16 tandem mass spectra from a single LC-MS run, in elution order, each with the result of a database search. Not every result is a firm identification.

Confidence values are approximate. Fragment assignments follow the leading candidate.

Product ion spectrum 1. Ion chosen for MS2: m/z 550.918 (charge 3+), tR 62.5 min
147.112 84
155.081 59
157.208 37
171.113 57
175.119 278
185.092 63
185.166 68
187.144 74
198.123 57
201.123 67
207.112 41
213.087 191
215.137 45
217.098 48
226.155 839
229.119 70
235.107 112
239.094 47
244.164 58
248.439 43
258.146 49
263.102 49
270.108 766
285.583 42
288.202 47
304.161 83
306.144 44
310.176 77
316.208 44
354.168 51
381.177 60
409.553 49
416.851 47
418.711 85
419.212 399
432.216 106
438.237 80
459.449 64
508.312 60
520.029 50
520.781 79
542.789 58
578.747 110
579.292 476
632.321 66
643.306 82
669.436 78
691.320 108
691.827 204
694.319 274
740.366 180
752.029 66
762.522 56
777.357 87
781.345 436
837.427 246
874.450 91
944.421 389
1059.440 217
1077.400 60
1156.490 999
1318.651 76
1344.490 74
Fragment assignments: 175.119 y_1 +R; 304.161 y_2 +E; 432.216 y_3 +Q; 579.292 y_4 +F; 694.319 y_5 +D; 781.345 y_6 +S; 944.421 y_7 +Y; 1059.440 y_8 +D; 1156.490 y_9 +P; 578.747 y_9(2+); 691.320 y_11(2+) +PK; 777.357 y_13(2+) +GD; 155.081 b_2 +PG; 270.108 b_3 +D; 354.168 b_7(2+); 185.092 int. DP-CO; 213.087 int. DP; 226.155 int. PK; 235.107 int. DF-CO; 263.102 int. DF; 438.237 int. DPKP
Assignment: PGDPKPDYSDFQER
Probability correct: 0.99
Source protein: Outer membrane beta-barrel domain-containing protein (Bd0828, Q6MPM0)
Protein positions: 212-225
Order not shown by the fragments: P4-K5

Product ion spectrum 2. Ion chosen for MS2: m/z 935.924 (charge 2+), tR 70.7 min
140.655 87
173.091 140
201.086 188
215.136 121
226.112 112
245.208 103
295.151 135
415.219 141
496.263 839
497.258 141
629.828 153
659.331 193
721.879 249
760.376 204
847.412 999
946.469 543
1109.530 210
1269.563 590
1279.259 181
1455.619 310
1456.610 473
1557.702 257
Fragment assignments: 496.263 y_4; 659.331 y_5 +Y; 760.376 y_6 +T; 847.412 y_7 +S; 946.469 y_8 +V; 1109.530 y_9 +Y; 1269.563 y_10 +C(+57.02); 1455.619 y_12 +GE; 201.086 b_2 +AE; 415.219 b_4 +IT; 295.151 y_2-NH3; 173.091 a_2; 1456.610 y_12 iso1
Assignment: AEITGEC(+57.02)YVSTYPSHR with an M+1 precursor
Probability correct: 0.99
Source protein: Lipoprotein (B9G79_09185, A0A1Z3N8E2)
Protein positions: 68-83
Order not shown by the fragments: A1-E2, I3-T4, G5-E6, P13-R16

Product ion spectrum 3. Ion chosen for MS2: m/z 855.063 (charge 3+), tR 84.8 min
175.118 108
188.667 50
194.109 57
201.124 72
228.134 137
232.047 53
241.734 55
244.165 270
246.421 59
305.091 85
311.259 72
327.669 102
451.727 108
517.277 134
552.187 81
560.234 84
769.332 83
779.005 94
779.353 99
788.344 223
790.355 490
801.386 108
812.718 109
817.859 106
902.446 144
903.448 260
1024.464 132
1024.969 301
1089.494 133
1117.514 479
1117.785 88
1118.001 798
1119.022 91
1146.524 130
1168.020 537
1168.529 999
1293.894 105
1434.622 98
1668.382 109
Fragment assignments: 175.118 y_1 +R; 517.277 y_4 +ENV; 327.669 y_5(2+) +H; 801.386 y_6 +F; 902.446 y_7 +T; 451.727 y_7(2+); 1024.464 y_17(2+); 1117.514 y_19(2+) +GE; 1168.020 y_20(2+) +T; 228.134 b_3 +GAV; 903.448 y_7 iso1; 1024.969 y_17(2+) iso1; 1168.529 y_20(2+) iso1
Assignment: GAVTGETEDRIESEADTFHENVR with an M+1 precursor
Probability correct: 0.90
Source protein: Thymidylate kinase (tmk, Q6MP28)
Protein positions: 152-174
Order not shown by the fragments: G1-V3, G5-E6, T7-D16, E20-V22

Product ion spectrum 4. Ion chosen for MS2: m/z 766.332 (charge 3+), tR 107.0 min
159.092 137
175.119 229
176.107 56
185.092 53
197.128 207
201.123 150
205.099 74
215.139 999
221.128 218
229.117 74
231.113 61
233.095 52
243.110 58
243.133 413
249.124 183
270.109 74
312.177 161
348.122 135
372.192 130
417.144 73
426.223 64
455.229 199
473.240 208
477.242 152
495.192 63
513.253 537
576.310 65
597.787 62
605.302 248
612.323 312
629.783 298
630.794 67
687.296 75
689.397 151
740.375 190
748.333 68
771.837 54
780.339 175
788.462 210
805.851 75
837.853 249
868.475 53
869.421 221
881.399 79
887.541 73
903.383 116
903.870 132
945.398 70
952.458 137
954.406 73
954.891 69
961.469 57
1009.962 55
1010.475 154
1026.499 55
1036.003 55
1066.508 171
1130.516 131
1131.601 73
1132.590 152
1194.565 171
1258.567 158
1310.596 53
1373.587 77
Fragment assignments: 175.119 y_1 +R; 312.177 y_2 +H; 426.223 y_3 +N; 513.253 y_4 +S; 612.323 y_5 +V; 740.375 y_6 +Q; 869.421 y_7 +E; 1130.516 y_9 +NM(+15.99); 1258.567 y_11 +GA; 629.783 y_11(2+); 1373.587 y_12 +D; 687.296 y_12(2+); 780.339 y_13(2+) +W; 837.853 y_14(2+) +D; 903.383 y_15(2+) +M; 243.133 b_2 +EI; 205.099 y_3-NH3(2+); 952.458 y_8-CH4SO; 1066.508 y_9-CH4SO; 1194.565 y_11-CH4SO; 597.787 y_11-CH4SO(2+); 771.837 y_13-NH3(2+); 805.851 y_14-CH4SO(2+); 945.398 y_16-NH3(2+); 372.192 b_3-H2O; 473.240 b_4-H2O; 215.139 a_2; 221.128 int. FT-CO; 231.113 int. FT-H2O; 233.095 int. TM; 243.110 int. GAN; 249.124 int. FT; 348.122 int. TMD; 417.144 int. DWD; 495.192 int. FTMD; 159.092 imm(W)
Assignment: EIFTMDWDGANM(+15.99)EQVSNHR with an M+1 precursor
Probability correct: 0.99
Source protein: Tol-Pal system protein TolB (tolB, Q6MRB2)
Protein positions: 197-215
Order not shown by the fragments: E1-I2, F3-T4, G9-A10, N11-M12

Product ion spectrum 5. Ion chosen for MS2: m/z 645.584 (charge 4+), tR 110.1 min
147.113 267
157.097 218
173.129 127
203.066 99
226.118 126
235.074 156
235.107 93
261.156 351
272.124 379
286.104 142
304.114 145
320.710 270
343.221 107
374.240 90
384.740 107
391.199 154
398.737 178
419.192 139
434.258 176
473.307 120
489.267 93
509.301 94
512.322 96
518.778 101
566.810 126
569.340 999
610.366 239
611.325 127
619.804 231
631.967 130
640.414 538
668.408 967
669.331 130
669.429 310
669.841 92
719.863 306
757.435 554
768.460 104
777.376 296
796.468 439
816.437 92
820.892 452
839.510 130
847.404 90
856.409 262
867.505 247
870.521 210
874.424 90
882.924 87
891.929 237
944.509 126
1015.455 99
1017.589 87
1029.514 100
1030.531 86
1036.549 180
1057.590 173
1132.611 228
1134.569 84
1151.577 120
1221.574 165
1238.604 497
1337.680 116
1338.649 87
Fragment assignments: 147.113 y_1 +K; 261.156 y_2 +N; 374.240 y_3 +L; 1036.549 y_8; 518.778 y_8(2+); 1151.577 y_9 +D; 1238.604 y_10 +S; 619.804 y_10(2+); 1337.680 y_11 +V; 719.863 y_12(2+) +T; 777.376 y_13(2+) +D; 820.892 y_14(2+) +S; 856.409 y_15(2+) +A; 891.929 y_16(2+) +A; 512.322 b_4; 569.340 b_5 +G; 668.408 b_6 +V; 796.468 b_7 +Q; 398.737 b_7(2+); 867.505 b_8 +A; 434.258 b_8(2+); 1029.514 b_19(2+); 1221.574 y_10-NH3; 847.404 y_15-H2O(2+); 882.924 y_16-H2O(2+); 640.414 a_6; 839.510 a_8; 157.097 int. GV; 203.066 int. SD; 286.104 int. SDT-H2O; 304.114 int. SDT
Assignment: LRELGVQAASDTVSDTEREFLNK with an M+1 precursor
Probability correct: 0.99
Order not shown by the fragments: L1-L4, T16-E19

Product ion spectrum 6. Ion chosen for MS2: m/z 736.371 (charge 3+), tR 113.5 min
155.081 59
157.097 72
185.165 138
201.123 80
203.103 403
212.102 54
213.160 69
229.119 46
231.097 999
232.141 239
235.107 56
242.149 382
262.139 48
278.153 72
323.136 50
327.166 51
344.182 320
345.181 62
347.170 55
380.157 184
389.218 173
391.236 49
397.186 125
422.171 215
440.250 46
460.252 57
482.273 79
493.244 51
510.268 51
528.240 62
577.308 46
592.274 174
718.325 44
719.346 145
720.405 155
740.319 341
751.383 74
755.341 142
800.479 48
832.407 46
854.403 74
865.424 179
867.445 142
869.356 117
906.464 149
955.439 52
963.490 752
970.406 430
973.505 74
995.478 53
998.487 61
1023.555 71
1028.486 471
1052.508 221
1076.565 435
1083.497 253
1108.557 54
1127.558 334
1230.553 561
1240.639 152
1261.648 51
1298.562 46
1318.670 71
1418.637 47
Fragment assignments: 262.139 y_2 +DK; 422.171 y_3 +C(+57.02); 592.274 y_5 +AV; 755.341 y_6 +Y; 854.403 y_7 +V; 955.439 y_8 +T; 1052.508 y_9 +P; 1298.562 y_11 +DM; 718.325 y_12(2+) +H; 157.097 b_2 +GV; 345.181 b_4 +TS; 1023.555 b_10; 327.166 b_4-H2O; 440.250 b_5-H2O
Assignment: GVTSILVTHDMPTVYAVC(+57.02)DK with an M+1 precursor
Probability correct: 0.90
Order not shown by the fragments: G1-V2, T3-S4, I5-T8, A16-V17, D19-K20

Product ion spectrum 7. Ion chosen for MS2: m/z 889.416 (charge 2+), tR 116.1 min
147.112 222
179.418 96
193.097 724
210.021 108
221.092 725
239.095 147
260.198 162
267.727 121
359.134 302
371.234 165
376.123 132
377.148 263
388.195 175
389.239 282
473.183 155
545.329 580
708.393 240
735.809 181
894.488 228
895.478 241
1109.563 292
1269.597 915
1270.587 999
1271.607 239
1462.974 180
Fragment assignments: 147.112 y_1 +K; 260.198 y_2 +I; 389.239 y_3 +E; 545.329 y_5 +GV; 708.393 y_6 +Y; 1109.563 y_9 +SQW; 1269.597 y_10 +C(+57.02); 221.092 b_2 +GY; 371.234 y_3-H2O; 377.148 b_4-H2O; 193.097 a_2
Assignment: GYSSIC(+57.02)SQWYGVEIK with an M+1 precursor
Probability correct: 0.99
Source protein: Uncharacterized protein (B9G79_15850, A0A1Z3NBW7)
Protein positions: 168-182
Order not shown by the fragments: G1-Y2, S3-I5, S7-W9, G11-V12

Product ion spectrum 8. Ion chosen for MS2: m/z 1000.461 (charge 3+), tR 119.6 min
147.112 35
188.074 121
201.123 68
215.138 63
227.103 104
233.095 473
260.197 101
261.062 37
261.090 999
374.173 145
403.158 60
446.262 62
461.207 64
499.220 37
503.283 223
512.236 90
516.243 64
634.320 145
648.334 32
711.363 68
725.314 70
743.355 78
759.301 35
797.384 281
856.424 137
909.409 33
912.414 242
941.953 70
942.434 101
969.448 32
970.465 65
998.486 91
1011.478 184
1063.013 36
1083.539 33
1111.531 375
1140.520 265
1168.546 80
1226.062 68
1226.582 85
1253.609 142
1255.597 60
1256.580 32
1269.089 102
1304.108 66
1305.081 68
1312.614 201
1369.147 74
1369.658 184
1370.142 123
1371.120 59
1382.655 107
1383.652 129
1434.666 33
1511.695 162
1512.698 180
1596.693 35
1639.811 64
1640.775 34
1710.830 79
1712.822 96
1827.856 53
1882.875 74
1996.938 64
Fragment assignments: 147.112 y_1 +K; 260.197 y_2 +I; 446.262 y_4 +GE; 503.283 y_5 +G; 634.320 y_6 +M; 797.384 y_7 +Y; 912.414 y_8 +D; 1011.478 y_9 +V; 1140.520 y_10 +E; 1253.609 y_11 +I; 1382.655 y_12 +E; 1511.695 y_13 +E; 1639.811 y_14 +K; 1710.830 y_15 +A; 1882.875 y_17 +GD; 941.953 y_17(2+); 998.486 y_18(2+) +L; 1063.013 y_19(2+) +E; 1111.531 y_20(2+) +P; 1168.546 y_21(2+) +N; 1269.089 y_23(2+) +SN; 1312.614 y_24(2+) +S; 1369.147 y_25(2+) +I; 261.090 b_2 +ME; 374.173 b_3 +I; 461.207 b_4 +S; 1305.081 b_24(2+); 1304.108 y_24-NH3(2+); 759.301 b_7-NH3; 233.095 a_2; 201.123 int. IS; 227.103 int. PE; 403.158 int. SSNN; 512.236 int. PELGD; 1369.658 y_25(2+) iso1; 1383.652 y_12 iso1; 1512.698 y_13 iso1
Assignment: MEISSNNPELGDAKEEIEVDYMGGEIK with an M+2 precursor
Probability correct: 0.99
Source protein: Beta sliding clamp (dnaN, Q6MRS0)
Protein positions: 292-318
Order not shown by the fragments: M1-E2, S5-N6, G11-D12

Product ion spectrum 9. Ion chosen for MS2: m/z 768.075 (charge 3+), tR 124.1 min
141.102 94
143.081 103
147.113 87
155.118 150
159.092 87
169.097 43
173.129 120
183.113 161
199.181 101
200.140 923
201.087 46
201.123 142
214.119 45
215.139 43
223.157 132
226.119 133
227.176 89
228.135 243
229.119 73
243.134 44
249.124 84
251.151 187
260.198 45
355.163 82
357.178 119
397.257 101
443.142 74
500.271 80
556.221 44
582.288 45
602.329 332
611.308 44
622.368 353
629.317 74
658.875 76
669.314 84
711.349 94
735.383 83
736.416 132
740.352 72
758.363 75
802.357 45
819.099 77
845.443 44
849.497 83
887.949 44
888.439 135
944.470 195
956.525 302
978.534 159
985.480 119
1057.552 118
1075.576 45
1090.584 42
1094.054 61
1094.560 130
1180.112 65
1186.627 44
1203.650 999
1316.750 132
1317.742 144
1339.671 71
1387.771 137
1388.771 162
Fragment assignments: 147.113 y_1 +K; 260.198 y_2 +I; 397.257 y_3 +H; 622.368 y_5 +PQ; 736.416 y_6 +N; 849.497 y_7 +L; 978.534 y_8 +E; 1203.650 y_10 +PQ; 602.329 y_10(2+); 658.875 y_11(2+) +L; 1387.771 y_12 +A; 228.135 b_2 +NI; 357.178 b_3 +E; 985.480 b_9; 1186.627 y_10-NH3; 556.221 b_5-NH3; 200.140 a_2; 199.181 int. LL-CO; 201.123 int. DL-CO; 215.139 int. IE-CO; 223.157 int. HI-CO; 226.119 int. PQ; 227.176 int. LL; 229.119 int. DL; 243.134 int. IE; 251.151 int. HI; 355.163 int. PQE; 582.288 int. PQELN; 1388.771 y_12 iso1
Assignment: NIEESDLLALPQELNPQHIK with an M+1 precursor
Probability correct: 0.99
Source protein: Multidrug ABC transporter ATP-binding protein (B9G79_06380, A0A1Z3N6W3)
Protein positions: 23-42
Order not shown by the fragments: N1-I2, E4-L8, P11-Q12, P16-Q17

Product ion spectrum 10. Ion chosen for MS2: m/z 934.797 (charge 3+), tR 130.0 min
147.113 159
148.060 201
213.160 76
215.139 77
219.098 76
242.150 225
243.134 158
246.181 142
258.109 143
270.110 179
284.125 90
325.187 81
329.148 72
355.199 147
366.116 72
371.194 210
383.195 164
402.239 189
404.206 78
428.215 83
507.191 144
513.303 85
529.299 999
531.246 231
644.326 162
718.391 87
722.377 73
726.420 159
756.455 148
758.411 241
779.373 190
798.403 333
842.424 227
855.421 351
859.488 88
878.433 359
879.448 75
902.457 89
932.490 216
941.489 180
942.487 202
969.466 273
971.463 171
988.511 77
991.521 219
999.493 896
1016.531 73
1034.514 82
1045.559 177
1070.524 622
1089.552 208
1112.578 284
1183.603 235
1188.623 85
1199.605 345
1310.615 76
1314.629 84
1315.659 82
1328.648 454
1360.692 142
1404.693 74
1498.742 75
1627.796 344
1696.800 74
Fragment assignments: 147.113 y_1 +K; 246.181 y_2 +V; 529.299 y_5 +PAD; 798.403 y_8 +PGD; 855.421 y_9 +G; 428.215 y_9(2+); 969.466 y_10 +N; 1070.524 y_11 +T; 1183.603 y_12 +L; 1314.629 y_13 +M; 531.246 b_5; 644.326 b_6 +I; 991.521 b_9 +LAY; 270.110 int. PDG; 284.125 int. DPA; 371.194 int. QEI; 383.195 int. PDGI
Assignment: SSVQEILAYNPDGIMLTNGPGDPADVK with an M+1 precursor
Probability correct: 0.98
Source protein: Carbamoyl phosphate synthase small chain (carA, Q6MPJ7)
Protein positions: 203-229
Order not shown by the fragments: S1-E5, L7-Y9, N10-I14, P20-D22, P23-D25

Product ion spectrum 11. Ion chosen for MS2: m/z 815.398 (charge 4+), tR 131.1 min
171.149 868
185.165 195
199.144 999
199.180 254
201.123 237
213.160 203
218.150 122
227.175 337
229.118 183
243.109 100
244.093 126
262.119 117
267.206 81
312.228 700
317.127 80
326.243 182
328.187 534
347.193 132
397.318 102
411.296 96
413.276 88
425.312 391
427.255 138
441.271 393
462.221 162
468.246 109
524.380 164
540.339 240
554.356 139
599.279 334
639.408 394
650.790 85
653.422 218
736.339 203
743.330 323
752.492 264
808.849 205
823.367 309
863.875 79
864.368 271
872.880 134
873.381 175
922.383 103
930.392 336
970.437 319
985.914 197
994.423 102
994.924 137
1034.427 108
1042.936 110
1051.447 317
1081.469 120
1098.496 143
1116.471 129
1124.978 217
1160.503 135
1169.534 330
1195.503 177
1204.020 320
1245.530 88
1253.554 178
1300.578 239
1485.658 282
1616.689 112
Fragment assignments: 218.150 y_2 +AK; 347.193 y_3 +E; 462.221 y_4 +D; 599.279 y_5 +H; 736.339 y_6 +H; 823.367 y_7 +S; 970.437 y_8 +F; 1098.496 y_9 +Q; 1169.534 y_10 +A; 1300.578 y_11 +M; 650.790 y_11(2+); 1485.658 y_13 +GQ; 743.330 y_13(2+); 1616.689 y_14 +M; 808.849 y_14(2+); 872.880 y_15(2+) +Q; 930.392 y_16(2+) +D; 994.423 y_17(2+) +Q; 1051.447 y_18(2+) +N; 1124.978 y_19(2+) +F; 1160.503 y_20(2+) +A; 1204.020 y_21(2+) +S; 1253.554 y_22(2+) +V; 199.144 b_2 +VV; 312.228 b_3 +I; 425.312 b_4 +L; 524.380 b_5 +V; 639.408 b_6 +D; 752.492 b_7 +I; 201.123 y_2-NH3; 1081.469 y_9-NH3; 863.875 y_15-H2O(2+); 864.368 y_15-NH3(2+); 985.914 y_17-NH3(2+); 1042.936 y_18-NH3(2+); 1116.471 y_19-NH3(2+); 1195.503 y_21-NH3(2+); 171.149 a_2; 397.318 a_4; 185.165 int. VI-CO; 199.180 int. IL-CO; 213.160 int. VI; 227.175 int. IL; 229.118 int. DI; 243.109 int. NQ; 244.093 int. QD; 262.119 int. FN; 317.127 int. QMG; 326.243 int. VIL; 328.187 int. LVD; 427.255 int. VDIV; 441.271 int. ILVD; 873.381 y_15(2+) iso1; 994.924 y_17(2+) iso1
Assignment: VVILVDIVSAFNQDQMGQMAQFSHHDEAK with an M+1 precursor
Probability correct: 0.99
Source protein: Purine-binding chemotaxis protein CheW (cheW, Q6MHR9)
Protein positions: 135-163
Order not shown by the fragments: G17-Q18, A28-K29

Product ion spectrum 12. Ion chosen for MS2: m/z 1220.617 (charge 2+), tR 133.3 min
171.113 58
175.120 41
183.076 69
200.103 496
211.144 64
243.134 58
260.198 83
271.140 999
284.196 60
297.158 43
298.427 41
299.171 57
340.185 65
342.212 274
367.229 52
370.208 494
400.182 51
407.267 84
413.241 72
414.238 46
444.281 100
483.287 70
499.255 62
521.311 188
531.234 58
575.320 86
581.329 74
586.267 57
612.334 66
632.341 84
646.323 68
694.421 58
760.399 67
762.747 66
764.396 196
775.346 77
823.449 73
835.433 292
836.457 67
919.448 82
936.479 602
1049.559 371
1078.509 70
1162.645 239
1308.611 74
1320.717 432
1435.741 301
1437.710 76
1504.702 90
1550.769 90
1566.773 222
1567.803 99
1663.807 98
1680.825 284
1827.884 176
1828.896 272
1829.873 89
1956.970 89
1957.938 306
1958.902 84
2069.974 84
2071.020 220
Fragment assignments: 260.198 y_2 +LK; 407.267 y_3 +F; 521.311 y_4 +N; 764.396 y_6 +NE; 835.433 y_7 +A; 936.479 y_8 +T; 1049.559 y_9 +I; 1162.645 y_10 +I; 632.341 y_11(2+) +T; 1320.717 y_12 +G; 1435.741 y_13 +D; 1566.773 y_14 +M; 1680.825 y_15 +N; 1827.884 y_16 +F; 1956.970 y_17 +E; 200.103 b_2 +AQ; 271.140 b_3 +A; 370.208 b_4 +V; 483.287 b_5 +I; 612.334 b_6 +E; 919.448 y_8-NH3; 1663.807 y_15-NH3; 183.076 b_2-NH3; 342.212 a_4; 171.113 int. AV; 243.134 int. IE; 284.196 int. AVI; 299.171 int. QAV; 413.241 int. AVIE; 1828.896 y_16 iso1
Assignment: AQAVIEFNMDGTIITANENFLK with an M+1 precursor
Probability correct: 0.99
Source protein: Methyl-accepting chemotaxis protein (mcpA, Q6MJE7)
Protein positions: 298-319
Order not shown by the fragments: A1-Q2, N17-E18, L21-K22

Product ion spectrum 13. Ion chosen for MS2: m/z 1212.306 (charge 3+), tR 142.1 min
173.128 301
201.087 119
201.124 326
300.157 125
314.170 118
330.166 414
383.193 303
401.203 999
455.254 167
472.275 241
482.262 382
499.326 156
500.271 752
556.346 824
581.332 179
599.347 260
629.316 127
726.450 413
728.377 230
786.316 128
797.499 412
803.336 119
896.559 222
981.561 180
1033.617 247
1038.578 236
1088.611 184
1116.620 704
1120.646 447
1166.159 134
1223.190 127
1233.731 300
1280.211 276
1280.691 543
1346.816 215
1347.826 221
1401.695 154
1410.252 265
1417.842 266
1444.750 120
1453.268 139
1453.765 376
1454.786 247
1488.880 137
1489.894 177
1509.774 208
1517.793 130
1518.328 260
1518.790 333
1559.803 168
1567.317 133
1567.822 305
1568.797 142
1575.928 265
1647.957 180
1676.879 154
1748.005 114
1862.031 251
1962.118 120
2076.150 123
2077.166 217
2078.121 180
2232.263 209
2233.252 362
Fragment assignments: 499.326 y_5; 556.346 y_6 +G; 726.450 y_8 +GI; 797.499 y_9 +A; 896.559 y_10 +V; 1033.617 y_11 +H; 1120.646 y_12 +S; 1233.731 y_13 +L; 1346.816 y_14 +L; 1417.842 y_15 +A; 1488.880 y_16 +A; 1575.928 y_17 +S; 1748.005 y_19 +TA; 1862.031 y_20 +N; 2076.150 y_22 +DV; 1038.578 y_22(2+); 2232.263 y_24 +GV; 1116.620 y_24(2+); 1166.159 y_25(2+) +V; 1223.190 y_26(2+) +N; 1280.211 y_27(2+) +N; 1453.268 y_30(2+) +SC(+57.02)V; 1517.793 y_31(2+) +E; 1567.317 y_32(2+) +V; 201.124 b_2 +SL; 330.166 b_3 +E; 401.203 b_4 +A; 500.271 b_5 +V; 599.347 b_6 +V; 728.377 b_7 +E; 1401.695 b_13; 1567.822 b_32(2+); 1444.750 y_30-NH3(2+); 383.193 b_4-H2O; 482.262 b_5-H2O; 581.332 b_6-H2O; 173.128 a_2; 472.275 a_5; 201.087 int. EA; 300.157 int. EAV; 314.170 int. LEA; 1347.826 y_14 iso1; 1453.765 y_30(2+) iso1; 1489.894 y_16 iso1; 2077.166 y_22 iso1; 2233.252 y_24 iso1
Assignment: SLEAVVESC(+57.02)VNNVGVDVNTASAALLSHVAGIGPALAK with an M+2 precursor
Probability correct: 0.95
Order not shown by the fragments: S1-L2, S8-V10, G14-V15, D16-V17, T19-A20, G30-I31, P33-K37

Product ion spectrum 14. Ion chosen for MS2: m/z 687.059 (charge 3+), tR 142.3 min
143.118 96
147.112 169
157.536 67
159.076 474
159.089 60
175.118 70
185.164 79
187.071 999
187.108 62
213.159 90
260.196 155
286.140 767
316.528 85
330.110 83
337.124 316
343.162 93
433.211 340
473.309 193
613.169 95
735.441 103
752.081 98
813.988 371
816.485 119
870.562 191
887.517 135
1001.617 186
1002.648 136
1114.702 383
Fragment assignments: 147.112 y_1 +K; 260.196 y_2 +L; 473.309 y_4 +NV; 870.562 y_7 +K(+57.02)LV; 1001.617 y_8 +M; 1114.702 y_9 +L; 813.988 y_14(2+); 887.517 y_15(2+) +F; 187.071 b_2 +DA; 286.140 b_3 +V; 433.211 b_4 +F; 159.076 a_2; 185.164 int. LV-CO; 213.159 int. LV; 343.162 int. DVQ
Assignment: DAVFGLDVQLMK(+57.02)LVNVLK
Probability correct: 0.70

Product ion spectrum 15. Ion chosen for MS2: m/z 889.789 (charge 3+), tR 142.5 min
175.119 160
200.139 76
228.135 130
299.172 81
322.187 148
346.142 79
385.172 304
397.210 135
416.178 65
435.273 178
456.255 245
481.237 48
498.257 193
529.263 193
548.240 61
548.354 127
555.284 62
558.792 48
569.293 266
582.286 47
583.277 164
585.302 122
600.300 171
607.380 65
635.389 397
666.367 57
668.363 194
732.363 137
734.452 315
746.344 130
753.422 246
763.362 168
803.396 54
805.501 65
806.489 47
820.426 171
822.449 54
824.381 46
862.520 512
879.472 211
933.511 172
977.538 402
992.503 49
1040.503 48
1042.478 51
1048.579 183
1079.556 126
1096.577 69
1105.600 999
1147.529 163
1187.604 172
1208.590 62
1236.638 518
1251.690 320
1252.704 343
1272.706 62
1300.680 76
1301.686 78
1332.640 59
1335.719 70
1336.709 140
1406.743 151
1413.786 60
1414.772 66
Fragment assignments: 175.119 y_1 +R; 322.187 y_2 +F; 435.273 y_3 +I; 548.354 y_4 +I; 635.389 y_5 +S; 734.452 y_6 +V; 805.501 y_7 +A; 862.520 y_8 +G; 977.538 y_9 +D; 1048.579 y_10 +A; 1105.600 y_11 +G; 1236.638 y_12 +M; 1335.719 y_13 +V; 668.363 y_13(2+); 1406.743 y_14 +A; 416.178 b_4; 529.263 b_5 +L; 600.300 b_6 +A; 763.362 b_7 +Y; 1147.529 b_11; 582.286 b_6-H2O; 583.277 b_6-NH3; 746.344 b_7-NH3; 200.139 int. NL-CO; 228.135 int. NL; 299.172 int. NLA; 385.172 int. PSAE; 498.257 int. PSAEI; 569.293 int. PSAEIA
Assignment: SDVNLAYPSAEIAVMGADGAVSIIFR with an M+1 precursor
Probability correct: 0.99
Source protein: Propionyl-CoA carboxylase beta chain (B9G79_00430, A0A1Z3N3T2)
Protein positions: 424-449
Order not shown by the fragments: S1-N4, P8-E11

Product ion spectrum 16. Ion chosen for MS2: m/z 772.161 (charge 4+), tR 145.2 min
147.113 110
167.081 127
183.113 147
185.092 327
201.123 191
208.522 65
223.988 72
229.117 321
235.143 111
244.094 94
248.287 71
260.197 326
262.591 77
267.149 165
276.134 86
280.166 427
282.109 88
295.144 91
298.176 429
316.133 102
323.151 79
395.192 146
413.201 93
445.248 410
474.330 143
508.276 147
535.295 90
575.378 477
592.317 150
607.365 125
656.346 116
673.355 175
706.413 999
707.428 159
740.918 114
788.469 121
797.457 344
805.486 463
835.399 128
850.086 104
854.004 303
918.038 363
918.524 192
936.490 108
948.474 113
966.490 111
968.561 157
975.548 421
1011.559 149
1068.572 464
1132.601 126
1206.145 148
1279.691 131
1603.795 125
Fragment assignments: 147.113 y_1 +K; 260.197 y_2 +L; 474.330 y_4 +TL; 575.378 y_5 +T; 706.413 y_6 +M; 805.486 y_7 +V; 968.561 y_8 +Y; 740.918 y_13(2+); 797.457 y_14(2+) +I; 854.004 y_15(2+) +L; 918.038 y_16(2+) +Q; 975.548 y_17(2+) +D; 1068.572 y_19(2+) +DA; 1132.601 y_20(2+) +Q; 1206.145 y_21(2+) +F; 1279.691 y_22(2+) +F; 229.117 b_2 +LD; 413.201 b_4 +PS; 673.355 b_6 +IF; 948.474 b_8 +FQ; 1603.795 b_14; 788.469 y_7-NH3; 395.192 b_4-H2O; 508.276 b_5-H2O; 201.123 a_2; 298.176 a_3; 167.081 int. PS-H2O; 185.092 int. PS; 244.094 int. QD; 267.149 int. FF-CO; 276.134 int. FQ; 295.144 int. FF; 445.248 int. PSIF; 592.317 int. PSIFF
Assignment: LDPSIFFQDADQLIRPSTAYVMTTLLK with an M+2 precursor
Probability correct: 0.99
Source protein: Penicillin-binding protein 1A (B9G79_17495, A0A1Z3NCN7)
Protein positions: 722-748
Order not shown by the fragments: L1-D2, P3-S4, D9-A10, R15-A19, T24-L25

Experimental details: Experimental condition: organism: Bdellovibrio bacteriovorus; material: cells; extract: whole cell extract; method: Q Exactive, HCD, 120 min gradient. Enzyme: trypsin. Acquired with HCD fragmentation.